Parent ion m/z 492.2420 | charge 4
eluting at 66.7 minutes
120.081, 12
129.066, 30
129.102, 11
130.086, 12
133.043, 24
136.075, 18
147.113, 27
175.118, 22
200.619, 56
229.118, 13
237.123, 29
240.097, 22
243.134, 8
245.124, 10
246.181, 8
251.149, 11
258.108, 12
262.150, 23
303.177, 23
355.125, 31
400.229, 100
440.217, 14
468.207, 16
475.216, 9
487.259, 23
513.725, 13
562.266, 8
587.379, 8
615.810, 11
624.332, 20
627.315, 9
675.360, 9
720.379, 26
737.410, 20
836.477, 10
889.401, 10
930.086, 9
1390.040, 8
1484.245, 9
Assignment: EQDLEVILHNGAC(cam)SPGAR (very likely, 90%)
Formula: C81H132N26O29S | Monoisotopic mass: 1964.9374 Da | Matched intensity: 58% | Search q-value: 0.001 | Source protein: von Willebrand factor (VWF, P04275) | Protein positions: 1981-1998 | Species: Homo sapiens
Peak annotations: 175.118 (y1), 303.177 (y3), 400.229 (y4), 200.619 (y4 2+), 487.259 (y5), 889.401 (y9), 513.725 (y10 2+), 258.108 (b2), 240.097 (b2-H2O), 355.125 (b3-H2O), 468.207 (b4-H2O), 615.810 (b11-H2O 2+), 129.066 (internal GA), 229.118 (internal DL), 243.134 (internal LE), 251.149 (internal LH), 133.043 (imm C(cam))

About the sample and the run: In terms of species, the sample is from Homo sapiens. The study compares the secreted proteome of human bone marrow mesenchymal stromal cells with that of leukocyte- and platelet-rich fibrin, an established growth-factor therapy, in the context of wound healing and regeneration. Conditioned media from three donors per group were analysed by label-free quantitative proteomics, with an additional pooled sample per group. Sample details: material: L-PRF conditioned medium; extract: conditioned medium, 3 kDa ultrafiltration. Proteolysis was carried out with trypsin. Spectra were recorded on LTQ Orbitrap Elite using HCD fragmentation.